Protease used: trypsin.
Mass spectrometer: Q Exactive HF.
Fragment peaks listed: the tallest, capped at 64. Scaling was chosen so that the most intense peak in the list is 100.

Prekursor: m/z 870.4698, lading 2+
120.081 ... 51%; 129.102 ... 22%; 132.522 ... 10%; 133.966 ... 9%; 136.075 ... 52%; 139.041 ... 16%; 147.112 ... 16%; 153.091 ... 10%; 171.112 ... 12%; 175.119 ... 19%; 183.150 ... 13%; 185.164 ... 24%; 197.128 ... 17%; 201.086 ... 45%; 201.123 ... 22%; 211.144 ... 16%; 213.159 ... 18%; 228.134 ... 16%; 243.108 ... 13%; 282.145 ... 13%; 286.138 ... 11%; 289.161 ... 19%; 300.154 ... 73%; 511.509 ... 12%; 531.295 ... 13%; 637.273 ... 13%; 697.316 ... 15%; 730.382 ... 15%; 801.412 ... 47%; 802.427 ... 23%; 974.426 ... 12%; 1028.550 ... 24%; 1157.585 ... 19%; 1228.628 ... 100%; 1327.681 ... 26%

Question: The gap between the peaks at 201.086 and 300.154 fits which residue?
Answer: A gap of 99.068 fits valine (V), residue mass 99.068.

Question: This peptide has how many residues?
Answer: The peptide is 16 residues long.

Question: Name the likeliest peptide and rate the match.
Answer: EAVLVAENIAAQLENR (prob. 0.99)

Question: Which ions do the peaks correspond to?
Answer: 1228.628 y11 | 300.154 b3 | 801.412 y7 | 201.086 b2 | 1327.681 y12 | 185.164 internal VL-CO | 1028.550 y9 | 802.427 y7+i | 175.119 y1 | 1157.585 y10 | 289.161 y2 | 213.159 internal VL | 228.134 internal NI | 730.382 y6 | 531.295 y4 | 282.145 b3-H2O | 171.112 internal AV

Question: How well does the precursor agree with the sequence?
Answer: Computed m/z 870.4680, giving +2.1 ppm error.

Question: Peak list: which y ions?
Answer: y1, y2, y4, y6, y7, y9, y10, y11 and y12.

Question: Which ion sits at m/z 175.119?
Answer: mz=175.119; ion=y1; description=the last residue (R), charge 1+